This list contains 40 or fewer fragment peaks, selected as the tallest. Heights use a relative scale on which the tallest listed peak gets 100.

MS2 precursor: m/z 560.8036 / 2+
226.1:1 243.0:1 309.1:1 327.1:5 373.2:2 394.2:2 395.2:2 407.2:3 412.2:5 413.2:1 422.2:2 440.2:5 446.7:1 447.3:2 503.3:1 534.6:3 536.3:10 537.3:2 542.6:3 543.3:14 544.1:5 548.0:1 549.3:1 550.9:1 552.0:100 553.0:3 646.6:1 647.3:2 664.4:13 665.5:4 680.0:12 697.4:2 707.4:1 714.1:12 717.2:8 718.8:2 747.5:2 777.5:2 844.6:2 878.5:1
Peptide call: QNTLQEFLK (99%)
Bonds covered: 4 of 8
Observed mass: 1119.593 Da
Order not shown by the fragments: Q1-T3, F7-K9
Peak identities: 327.1 (b3-NH3), 407.2 (y3), 440.2 (b4-NH3), 536.3 (y4), 537.3 (y4 M+1), 552.0 (parent-H2O 2+), 664.4 (y5), 665.5 (y5 M+1), 777.5 (y6)

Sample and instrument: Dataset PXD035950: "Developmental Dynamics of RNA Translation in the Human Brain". Sample from Homo sapiens. The sample: material: neurons. Enzymatic digestion was performed using trypsin. The instrument in this experiment was LTQ Orbitrap Velos; ions were fragmented by CID. Low-resolution MS/MS; allow 0.5 m/z on fragment masses.